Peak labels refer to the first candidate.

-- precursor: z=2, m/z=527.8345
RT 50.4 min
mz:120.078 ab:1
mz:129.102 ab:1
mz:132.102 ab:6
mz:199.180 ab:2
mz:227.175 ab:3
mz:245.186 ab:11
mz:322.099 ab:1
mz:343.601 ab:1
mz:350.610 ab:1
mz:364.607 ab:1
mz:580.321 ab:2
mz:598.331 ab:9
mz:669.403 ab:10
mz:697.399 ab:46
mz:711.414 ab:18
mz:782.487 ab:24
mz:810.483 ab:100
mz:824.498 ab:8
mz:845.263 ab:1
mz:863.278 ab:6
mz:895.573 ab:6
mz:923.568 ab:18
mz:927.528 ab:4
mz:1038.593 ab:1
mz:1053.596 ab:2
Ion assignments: 132.102 is y1, 245.186 is y2, 598.331 is b6, 697.399 is b7, 810.483 is b8, 923.568 is b9, 227.175 is y2-H2O, 580.321 is b6-H2O, 669.403 is a7, 782.487 is a8, 895.573 is a9
Best candidate: VPRSASVLLL, high, 90%
PTMs: none; Chemical formula: C48H87N13O13; Calculated monoisotopic mass: 1053.6546 Da; Precursor error: -0.2 ppm; Share of listed intensity explained: 82%; Bonds covered: 4 of 9; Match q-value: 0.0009; Species: Homo sapiens; Neutral mass: 1053.654 Da

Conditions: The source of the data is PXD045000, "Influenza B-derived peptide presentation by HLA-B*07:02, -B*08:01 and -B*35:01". Species sampled: Homo sapiens. The study identifies influenza B virus peptides presented by HLA-B*07:02, -B*08:01 and -B*35:01, using C1R B-lymphoblastoid cells transfected with each allele, infected with influenza B or left uninfected, and profiling HLA class I immunopeptidomes. This deposit holds the uninfected C1R.B*07:02 and C1R.B*35:01 samples, each split into 9 peptide fraction pools. Sample conditions: strain: C1R.B*07:02; material: B-lymphoblastoid cells; genotype: transfected with HLA-B*07:02; treatment: uninfected; extract: HLA class I peptides immunopurified with W6/32 antibody; fraction: pool 6. No protease was added before measurement. The measurements were made on Q Exactive.